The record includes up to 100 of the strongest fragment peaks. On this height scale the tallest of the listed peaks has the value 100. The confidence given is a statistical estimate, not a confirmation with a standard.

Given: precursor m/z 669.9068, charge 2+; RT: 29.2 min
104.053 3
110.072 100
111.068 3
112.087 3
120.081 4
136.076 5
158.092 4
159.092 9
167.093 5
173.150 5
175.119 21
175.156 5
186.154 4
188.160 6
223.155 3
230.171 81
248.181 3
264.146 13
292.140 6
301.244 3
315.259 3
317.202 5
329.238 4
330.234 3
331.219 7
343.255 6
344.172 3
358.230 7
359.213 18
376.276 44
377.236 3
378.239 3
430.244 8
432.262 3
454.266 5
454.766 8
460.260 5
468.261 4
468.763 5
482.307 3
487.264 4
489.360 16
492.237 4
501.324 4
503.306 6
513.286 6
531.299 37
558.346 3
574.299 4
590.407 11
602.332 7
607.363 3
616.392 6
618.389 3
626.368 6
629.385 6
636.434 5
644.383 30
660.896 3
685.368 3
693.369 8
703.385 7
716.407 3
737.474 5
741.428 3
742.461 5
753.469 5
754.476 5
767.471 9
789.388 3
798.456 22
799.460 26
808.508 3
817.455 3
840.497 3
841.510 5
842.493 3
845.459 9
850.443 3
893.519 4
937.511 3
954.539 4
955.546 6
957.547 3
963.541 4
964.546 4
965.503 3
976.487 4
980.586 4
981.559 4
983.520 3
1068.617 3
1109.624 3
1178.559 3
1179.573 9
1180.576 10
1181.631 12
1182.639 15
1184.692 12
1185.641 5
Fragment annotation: 376.28 = y1 | 489.36 = y2 | 636.43 = y3 | 737.47 = y4 | 808.51 = y5 | 980.59 = y7 | 359.21 = b1 | 460.26 = b2 | 531.30 = b3 | 602.33 = b4 | 703.39 = b5 | 850.44 = b6 | 963.54 = b7 | 513.29 = b3-H2O | 685.37 = b5-H2O | 331.22 = a1 | 432.26 = a2 | 503.31 = a3 | 660.90 = precursor-H2O^2 | 120.08 = Imm-F | 230.17 = cleaved tag | 964.55 = b7 13C
Ranked matches:
* (+229.16)-ETAATFLK(+229.16) (99%)
PTMs: a TMT 6/10/11-plex tag on the N-terminus and a TMT 6/10/11-plex tag on K8
Chemical formula: C56[13C]8H105N11[15N]2O17
Mass error: +2.2 ppm
Protein: Nuclear protein localization protein 4 homolog (NPLOC4, Q8TAT6)
Protein positions: 24-31
Observed mass: 1337.799 Da
Residues the ladder does not order: none

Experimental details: The sample was taken from Homo sapiens. Sample conditions: run type: fraction series; material: synovial tissue; mixed groups: rheumatoid arthritis pools and osteoarthritis pools; extract: high pH reversed-phase peptide fraction. Proteins were subjected to digestion with trypsin. Spectra from Q Exactive, fragmentation method HCD.